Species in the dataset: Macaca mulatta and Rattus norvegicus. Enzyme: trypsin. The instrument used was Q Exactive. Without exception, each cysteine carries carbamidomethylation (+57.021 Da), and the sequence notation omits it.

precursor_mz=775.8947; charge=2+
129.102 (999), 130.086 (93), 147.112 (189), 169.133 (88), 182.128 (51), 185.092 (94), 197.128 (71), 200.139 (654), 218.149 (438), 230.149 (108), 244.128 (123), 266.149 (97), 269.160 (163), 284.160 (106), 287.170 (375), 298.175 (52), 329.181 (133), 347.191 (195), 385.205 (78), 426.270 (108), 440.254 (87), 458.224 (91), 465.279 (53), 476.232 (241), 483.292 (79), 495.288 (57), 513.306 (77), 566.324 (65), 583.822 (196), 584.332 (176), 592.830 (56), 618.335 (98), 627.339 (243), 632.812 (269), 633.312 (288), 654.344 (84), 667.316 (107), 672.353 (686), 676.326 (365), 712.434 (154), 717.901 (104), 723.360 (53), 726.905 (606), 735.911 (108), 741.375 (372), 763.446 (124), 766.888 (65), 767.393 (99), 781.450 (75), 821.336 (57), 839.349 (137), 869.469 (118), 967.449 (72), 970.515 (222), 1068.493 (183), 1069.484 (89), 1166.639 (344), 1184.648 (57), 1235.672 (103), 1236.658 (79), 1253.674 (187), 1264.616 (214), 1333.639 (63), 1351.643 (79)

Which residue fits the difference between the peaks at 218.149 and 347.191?
Gap 129.042: glutamate (E), residue mass 129.043.

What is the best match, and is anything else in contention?
  AKSPVTKS(ph)PVEEAK (99%)

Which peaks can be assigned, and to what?
147.11 y1, 218.15 y2, 347.19 y3, 476.23 y4, 672.35 y6, 839.35 y7, 967.45 y8, 1068.49 y9, 1264.62 y11, 632.81 y11(2+), 1351.64 y12, 676.33 y12(2+), 200.14 b2, 287.17 b3, 483.29 b5, 584.33 b6, 712.43 b7, 1333.64 b12, 667.32 b12(2+), 129.10 y1-H2O, 130.09 y1-NH3, 329.18 y3-H2O, 458.22 y4-H2O, 654.34 y6-H2O, 741.38 y7-H3PO4, 821.34 y7-H2O, 869.47 y8-H3PO4, 970.52 y9-H3PO4, 1166.64 y11-H3PO4, 583.82 y11-H3PO4(2+), 1253.67 y12-H3PO4, 627.34 y12-H3PO4(2+), 182.13 b2-H2O, 269.16 b3-H2O, 465.28 b5-H2O, 566.32 b6-H2O, 781.45 b8-H3PO4, 618.34 b12-H3PO4(2+), 726.91 precursor-H3PO4(2+), 766.89 precursor-H2O(2+), 169.13 internal PV-CO, 185.09 internal SP, 197.13 internal PV, 230.15 internal TK, 266.15 internal SPV-H2O, 284.16 internal SPV, 298.18 internal PVT, 385.21 internal SPVT, 426.27 internal PVTK, 633.31 y11(2+) isotope, 767.39 precursor-H2O(2+) isotope

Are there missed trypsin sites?
Missed sites: 2, after K2 and K7.

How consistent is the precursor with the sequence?
Theoretical m/z = 775.8949, thus error = -0.3 ppm.